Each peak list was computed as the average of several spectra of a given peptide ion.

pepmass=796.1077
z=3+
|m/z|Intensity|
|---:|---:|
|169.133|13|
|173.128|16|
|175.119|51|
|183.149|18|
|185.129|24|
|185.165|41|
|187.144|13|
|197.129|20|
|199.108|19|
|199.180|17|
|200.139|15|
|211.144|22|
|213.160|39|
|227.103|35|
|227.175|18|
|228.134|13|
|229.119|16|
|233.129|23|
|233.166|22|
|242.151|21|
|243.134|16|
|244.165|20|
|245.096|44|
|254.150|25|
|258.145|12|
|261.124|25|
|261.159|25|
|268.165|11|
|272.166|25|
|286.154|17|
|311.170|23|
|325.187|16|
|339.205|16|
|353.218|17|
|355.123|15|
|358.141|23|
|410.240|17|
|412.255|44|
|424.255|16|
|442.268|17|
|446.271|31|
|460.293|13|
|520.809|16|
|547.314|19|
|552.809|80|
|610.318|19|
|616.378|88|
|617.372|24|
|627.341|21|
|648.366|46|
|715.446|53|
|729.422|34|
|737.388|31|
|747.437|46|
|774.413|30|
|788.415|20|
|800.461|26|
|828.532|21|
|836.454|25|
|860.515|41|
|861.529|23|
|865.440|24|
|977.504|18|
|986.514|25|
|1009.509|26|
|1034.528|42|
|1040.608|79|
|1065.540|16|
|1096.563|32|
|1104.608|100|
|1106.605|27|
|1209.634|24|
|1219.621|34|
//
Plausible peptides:
1. ALSVAVGLTPEMLPM(+15.99)IVTSTLAR: 0.90
Molecular formula: C105H184N26O32S2; Theoretical neutral mass: 2385.3011 Da; Bonds covered: 10 of 22; Species: Escherichia coli; Order not shown by the fragments: A1-L2, V4-A5, V6-L13, P14-M15, T20-A22
Peak annotations: 1104.61 is y10 | 552.81 is y10^2 | 1040.61 is y10-CH4SO | 175.12 is y1 | 747.44 is y7 | 648.37 is y6 | 860.52 is y8 | 729.42 is y7-H2O | 272.17 is b3 | 254.15 is b3-H2O | 185.13 is b2 | 358.14 is int. PEM | 861.53 is y8 M+1 | 244.17 is a3 | 547.31 is y5 | 442.27 is b5 | 353.22 is b4-H2O | 424.26 is b5-H2O | 520.81 is y10-CH4SO^2 | 228.13 is int. AVG | 460.29 is y4 | 258.15 is int. SVA

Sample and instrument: This one is from Escherichia coli. Fragmentation: HCD.